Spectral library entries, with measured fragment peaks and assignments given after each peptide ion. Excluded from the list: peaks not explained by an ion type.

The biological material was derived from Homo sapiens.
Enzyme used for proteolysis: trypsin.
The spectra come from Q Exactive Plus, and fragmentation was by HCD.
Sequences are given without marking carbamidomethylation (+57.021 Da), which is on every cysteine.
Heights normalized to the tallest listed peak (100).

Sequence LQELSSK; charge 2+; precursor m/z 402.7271
86.097: 100.0 <immonium L/I>
129.102: 11.7 <y1-H2O>
563.308: 8.6 <y5>
84.081: 8.6 <immonium K-NH3>
147.113: 8.1 <y1>
242.150: 7.5 <b2>
321.177: 7.0 <y3>
225.123: 4.8 <b2-NH3>
60.045: 4.6 <immonium S>
234.145: 4.4 <y2>
130.086: 4.2 <y1-NH3>
674.336: 3.8 <y6-NH3>
201.124: 3.6 <internal LS>
691.357: 3.4 <y6>
434.260: 3.1 <y4>
101.071: 1.7 <immonium Q>
84.045: 1.7 <immonium E-H2O>
102.055: 1.5 <immonium E>
545.294: 1.2 <y5-H2O>
Conf.: 0.99

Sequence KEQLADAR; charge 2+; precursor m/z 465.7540
246.156: 100.0 <y2>
84.081: 90.2 <immonium K-NH3>
802.405: 34.0 <y7>
673.364: 25.0 <y6>
685.352: 18.5 <b6>
240.134: 16.8 <b2-H2O>
545.304: 15.4 <y5>
432.220: 11.5 <y4>
457.242: 11.3 <precursor-NH3++>
101.108: 10.6 <a1>
175.119: 8.3 <y1>
86.097: 8.0 <immonium L/I>
102.055: 6.9 <immonium E>
656.337: 6.6 <y6-NH3>
655.350: 5.8 <y6-H2O>
361.182: 4.5 <y3>
668.322: 4.4 <b6-NH3>
258.146: 4.4 <b2>
84.045: 4.3 <immonium E-H2O>
241.118: 4.3 <b2-NH3>
369.176: 3.7 <b3-NH3>
784.389: 2.2 <y7-H2O>
368.194: 2.0 <b3-H2O>
386.204: 2.0 <b3>
158.092: 1.8 <y1-NH3>
101.071: 1.7 <immonium Q>
499.288: 1.7 <b4>
471.292: 1.6 <a4>
229.130: 1.5 <y2-NH3>
88.040: 1.4 <immonium D>
240.098: 1.4 <internal EQ-H2O>
242.149: 1.2 <internal QL>
258.109: 1.2 <internal EQ>
328.181: 1.2 <y6-H2O++>
112.087: 1.0 <immonium R-NH3>
Conf.: 0.99

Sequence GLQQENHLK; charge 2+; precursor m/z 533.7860
143.118: 100.0 <a2>
101.071: 65.5 <immonium Q>
129.102: 56.8 <y1-H2O>
86.097: 44.4 <immonium L/I>
171.113: 29.5 <b2>
84.081: 28.5 <immonium K-NH3>
147.113: 26.1 <y1>
84.045: 25.1 <immonium E-H2O>
768.400: 16.7 <y6>
130.086: 12.2 <y1-NH3>
879.428: 11.7 <y7-NH3>
640.334: 11.2 <y5>
896.445: 9.8 <y7>
299.171: 9.4 <b3>
260.196: 8.3 <y2>
110.072: 8.1 <immonium H>
240.098: 4.7 <internal QE-H2O>
440.223: 4.6 <y7-NH3++>
258.107: 4.4 <internal QE>
397.254: 4.0 <y3>
751.361: 3.9 <y6-NH3>
511.300: 3.9 <y4>
257.125: 3.1 <internal QQ>
102.055: 2.3 <immonium E>
Conf.: 0.99